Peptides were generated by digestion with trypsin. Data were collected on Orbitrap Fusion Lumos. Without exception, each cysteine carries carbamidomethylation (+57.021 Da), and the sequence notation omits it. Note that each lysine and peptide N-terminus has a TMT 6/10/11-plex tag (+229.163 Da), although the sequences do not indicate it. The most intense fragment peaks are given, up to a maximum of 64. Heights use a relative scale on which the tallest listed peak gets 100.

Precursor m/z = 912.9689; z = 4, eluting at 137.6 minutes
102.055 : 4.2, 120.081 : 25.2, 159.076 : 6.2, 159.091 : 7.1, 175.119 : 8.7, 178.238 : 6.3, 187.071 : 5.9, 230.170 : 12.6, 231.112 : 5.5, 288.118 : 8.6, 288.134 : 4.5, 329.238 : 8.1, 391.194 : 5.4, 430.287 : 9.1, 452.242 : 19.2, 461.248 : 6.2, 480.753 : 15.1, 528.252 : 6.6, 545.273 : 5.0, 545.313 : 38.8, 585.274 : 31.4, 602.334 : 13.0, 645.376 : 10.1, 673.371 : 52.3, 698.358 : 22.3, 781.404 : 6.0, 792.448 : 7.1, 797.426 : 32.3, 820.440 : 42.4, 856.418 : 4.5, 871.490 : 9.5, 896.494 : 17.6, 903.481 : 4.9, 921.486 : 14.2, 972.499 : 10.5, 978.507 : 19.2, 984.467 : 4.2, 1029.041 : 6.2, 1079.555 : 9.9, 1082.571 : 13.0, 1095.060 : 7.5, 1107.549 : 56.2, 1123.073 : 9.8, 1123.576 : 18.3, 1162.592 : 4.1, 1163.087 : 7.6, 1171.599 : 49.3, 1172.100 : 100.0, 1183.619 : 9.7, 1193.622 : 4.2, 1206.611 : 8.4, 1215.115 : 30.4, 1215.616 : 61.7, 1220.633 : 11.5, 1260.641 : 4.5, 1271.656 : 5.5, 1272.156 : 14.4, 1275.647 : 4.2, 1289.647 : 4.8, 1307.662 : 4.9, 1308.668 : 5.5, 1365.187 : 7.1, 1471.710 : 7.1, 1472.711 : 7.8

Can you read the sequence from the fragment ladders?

Precursor at m/z 912.9689 and 4+, hence neutral mass 3647.846 Da.

y series, C-terminal end first, starting from the mass of water plus a proton (19.018):
y1 175.119: +156.101 = R
y3 391.194: +216.075 = a gap, perhaps D + T, or E + S
y4 528.252: +137.058 = H
y5 585.274: +57.022 = G
y6 698.358: +113.084 = L/I
y7 797.426: +99.068 = V
y8 896.494: +99.068 = V
y9 1082.571: +186.077 = W
y10 1183.619: +101.048 = T
y? 1471.710: +288.091 = a gap, perhaps C(+57.02) + Q
Interval from the last y ion to the full peptide (MH+): 2177.14 = a gap of unknown composition

From a start of one proton (1.007), the b ions read from the N-terminal end:
b1 329.238: +328.231 = V with the terminal +229.16
b2 430.287: +101.049 = T
b3 545.313: +115.026 = possibly D
b4 602.334: +57.021 = G
b5 673.371: +71.037 = A
b6 820.440: +147.069 = F
b7 921.486: +101.046 = T
b8 978.507: +57.021 = G
b9 1107.549: +129.042 = E
b10 1220.633: +113.084 = L/I
b11 1307.662: +87.029 = S

From b 1307.662, y 1471.710 and the neutral mass: 870.49 = a gap of unknown composition

So far the sequence reads VT[115.026]GAFTGELS[870.49][288.091]TWVVLGH[216.075]R, with masses in place of the unread parts. Any L could be I.

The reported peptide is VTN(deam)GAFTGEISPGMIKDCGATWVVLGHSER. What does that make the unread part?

The gap of 115.026 is N(deam), calculated 115.027.
The gap of 870.49 is PGMIK(tmt)D, calculated 870.484.
The gap of 288.091 is C(cam)GA, calculated 288.089.
The gap of 216.075 is SE, calculated 216.075.
The whole peptide comes to 3647.848 Da, against 3647.846 measured.

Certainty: 0.99
Fragment annotation:
- 175.119: y1
- 391.194: y3
- 528.252: y4
- 585.274: y5
- 698.358: y6
- 797.426: y7
- 896.494: y8
- 1082.571: y9
- 1183.619: y10
- 1471.710: y13
- 972.499: y15++
- 1029.041: y16++
- 1123.073: y18++
- 1171.599: y19++
- 781.404: y19+++
- 1215.115: y20++
- 1271.656: y21++
- 329.238: b1
- 430.287: b2
- 545.313: b3
- 602.334: b4
- 673.371: b5
- 820.440: b6
- 921.486: b7
- 978.507: b8
- 1107.549: b9
- 1220.633: b10
- 1307.662: b11
- 1162.592: y19-H2O++
- 1163.087: y19-NH3++
- 1206.611: y20-NH3++
- 903.481: b7-H2O
- 1289.647: b11-H2O
- 645.376: a5
- 792.448: a6
- 1079.555: a9
- 159.076: internal TG
- 187.071: internal GE
- 288.118: internal TGE
- 288.134: internal TW
- 871.490: internal PGMIKD
- 102.055: immonium E
- 120.081: immonium F
- 159.091: immonium W
- 230.170: cleaved tag
- 1123.576: y18++ M+1
- 1172.100: y19++ M+1
- 1215.616: y20++ M+1
- 1272.156: y21++ M+1
- 1308.668: b11 M+1
- 1472.711: y13 M+1